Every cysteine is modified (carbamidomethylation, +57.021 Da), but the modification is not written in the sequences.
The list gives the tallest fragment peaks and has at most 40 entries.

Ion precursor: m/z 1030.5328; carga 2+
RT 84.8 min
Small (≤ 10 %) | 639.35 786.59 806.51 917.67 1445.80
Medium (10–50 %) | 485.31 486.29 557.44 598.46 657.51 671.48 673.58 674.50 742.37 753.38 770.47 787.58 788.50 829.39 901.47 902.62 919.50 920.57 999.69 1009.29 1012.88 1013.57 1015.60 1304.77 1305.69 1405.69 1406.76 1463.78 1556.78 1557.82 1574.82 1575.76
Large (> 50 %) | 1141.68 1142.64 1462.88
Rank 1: IIEQ[Deamidated]IGTYNPTSANAPEIK (confidence 95%)
Precursor error: +1.8 ppm; Intensity explained: 70%; Bond coverage: 11 of 18; From protein: Small ribosomal subunit protein bS16 (rpsP, A6QGD8); Protein positions: 33-51; Taxon: Staphylococcus aureus; Measured neutral mass: 2059.051 Da; Order taken from the database: E3-Q4, N9-T11, P16-K19
Assignments: 485.31 -> b4 | 486.29 -> y4 | 557.44 -> y5 | 598.46 -> b5 | 671.48 -> y6 | 742.37 -> y7 | 829.39 -> y8 | 901.47 -> b8-H2O | 917.67 -> y17++ | 919.50 -> b8 | 920.57 -> b8 isotope | 1015.60 -> b9-H2O | 1141.68 -> y11 | 1142.64 -> y11 isotope | 1304.77 -> y12 | 1305.69 -> y12 isotope | 1405.69 -> y13 | 1445.80 -> y14-NH3 | 1462.88 -> y14 | 1463.78 -> y14 isotope | 1556.78 -> b15-H2O | 1557.82 -> b15-NH3 or y15-H2O | 1574.82 -> b15

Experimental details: Species of origin: Staphylococcus aureus subsp. aureus str. Newman. Sample details: strain: Newman; material: cells; medium: chemically defined medium without methionine; treatment: methionine addition after methionine deprivation; dose: 10 mM methionine; time: 60 min after methionine addition; method: Orbitrap Elite, label-free. Peptides were generated by digestion with trypsin. The peptide ions were fragmented by CID. The fragment scans are low resolution (about ±0.5 m/z).